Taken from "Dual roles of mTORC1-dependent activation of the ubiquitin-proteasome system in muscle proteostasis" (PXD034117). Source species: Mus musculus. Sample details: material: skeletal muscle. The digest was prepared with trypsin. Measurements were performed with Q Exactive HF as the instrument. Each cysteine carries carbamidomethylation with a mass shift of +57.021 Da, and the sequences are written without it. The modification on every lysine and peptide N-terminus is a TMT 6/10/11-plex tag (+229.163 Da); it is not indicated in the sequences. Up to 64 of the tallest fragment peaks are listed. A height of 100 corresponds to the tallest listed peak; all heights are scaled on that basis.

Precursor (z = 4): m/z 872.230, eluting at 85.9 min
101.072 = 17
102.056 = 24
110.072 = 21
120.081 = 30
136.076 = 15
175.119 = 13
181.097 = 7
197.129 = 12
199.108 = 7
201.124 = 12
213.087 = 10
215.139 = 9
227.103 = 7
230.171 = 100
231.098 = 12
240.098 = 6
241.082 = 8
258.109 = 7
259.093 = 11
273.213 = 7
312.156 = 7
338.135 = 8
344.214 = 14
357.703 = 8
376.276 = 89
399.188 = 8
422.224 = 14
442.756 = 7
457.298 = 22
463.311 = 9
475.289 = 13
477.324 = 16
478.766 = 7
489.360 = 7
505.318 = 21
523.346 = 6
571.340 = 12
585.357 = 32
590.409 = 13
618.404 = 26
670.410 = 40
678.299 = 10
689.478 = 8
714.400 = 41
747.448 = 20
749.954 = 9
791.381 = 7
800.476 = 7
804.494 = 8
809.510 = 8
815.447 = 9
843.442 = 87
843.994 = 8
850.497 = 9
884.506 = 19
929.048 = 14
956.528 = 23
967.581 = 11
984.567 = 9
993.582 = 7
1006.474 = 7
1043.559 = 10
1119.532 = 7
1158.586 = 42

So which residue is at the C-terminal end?
K, lysine.

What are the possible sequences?
NLQEEISDLTEQLGSTGKSIHELEK [near certain]

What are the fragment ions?
101.072 [imm(Q)] | 102.056 [imm(E)] | 110.072 [imm(H)] | 197.129 [internal LT-H2O] | 201.124 [internal IS] | 213.087 [internal TE-H2O] | 215.139 [internal LT] | 230.171 [whole tag] | 231.098 [internal TE] | 240.098 [internal QE-H2O] | 241.082 [internal EE-H2O] | 258.109 [internal QE] | 259.093 [internal EE] | 344.214 [b(1)] | 376.276 [y(1)] | 442.756 [y(5)++] | 457.298 [b(2)] | 505.318 [y(2)] | 585.357 [b(3)] | 618.404 [y(3)] | 714.400 [b(4)] | 747.448 [y(4)] | 749.954 [y(9)++] | 800.476 [y(10)++] | 815.447 [a(5)] | 843.442 [b(5)] | 843.994 [y(11)++] | 884.506 [y(5)] | 929.048 [y(13)++] | 956.528 [b(6)] | 984.567 [y(14)-NH3++] | 1043.559 [b(7)] | 1158.586 [b(8)]
Another precursor seems to contribute: QNVVPTVVAVGGDVDMDVLTK, 3+, precursor 872.16. Ions: 477.324 [y(2)] | 571.340 [b(3)] | 590.409 [y(3)] | 670.410 [b(4)] | 689.478 [y(4)] | 967.581 [b(7)]